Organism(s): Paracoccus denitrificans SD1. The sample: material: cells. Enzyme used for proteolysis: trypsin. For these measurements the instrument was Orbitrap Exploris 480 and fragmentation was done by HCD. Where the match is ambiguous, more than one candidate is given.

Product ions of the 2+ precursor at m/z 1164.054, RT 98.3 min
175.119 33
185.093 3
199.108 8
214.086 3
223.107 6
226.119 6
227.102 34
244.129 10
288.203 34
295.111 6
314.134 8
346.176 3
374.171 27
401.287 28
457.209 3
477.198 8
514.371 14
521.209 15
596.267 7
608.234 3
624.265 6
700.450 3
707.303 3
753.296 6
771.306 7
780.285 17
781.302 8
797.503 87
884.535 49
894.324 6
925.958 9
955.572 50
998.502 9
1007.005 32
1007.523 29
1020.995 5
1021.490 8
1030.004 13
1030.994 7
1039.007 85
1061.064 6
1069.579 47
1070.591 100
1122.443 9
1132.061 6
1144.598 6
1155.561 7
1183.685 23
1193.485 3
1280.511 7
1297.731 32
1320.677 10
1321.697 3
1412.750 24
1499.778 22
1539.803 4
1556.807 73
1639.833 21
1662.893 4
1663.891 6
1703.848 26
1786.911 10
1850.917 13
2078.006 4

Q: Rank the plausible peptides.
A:
  YSPEFM(+15.99)GSDNLDASPWLILR (99%)

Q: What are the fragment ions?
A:
175.119: y1
185.093: internal SP
199.108: internal PE-CO
223.107: a2
227.102: internal PE
288.203: y2
295.111: internal FM(+15.99)
314.134: internal SPE
374.171: internal PEF
401.287: y3
477.198: b4
514.371: y4
521.209: internal PEFM(+15.99)
596.267: a5
624.265: b5
700.450: y5
707.303: b6-CH4SO
753.296: b6-H2O
771.306: b6
797.503: y6
884.535: y7
925.958: y16++
955.572: y8
1007.005: y18-CH4SO++
1030.004: y18-H2O++
1039.007: y18++
1070.591: y9
1132.061: prec-CH4SO++
1183.685: y10
1297.731: y11
1412.750: y12
1499.778: y13
1556.807: y14
1639.833: y15-CH4SO
1703.848: y15
1786.911: y16-CH4SO
1850.917: y16

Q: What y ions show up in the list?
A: y1, y2, y3, y4, y5, y6, y7, y8, y9, y10, y11, y12, y13, y14, y15, y16 and y18.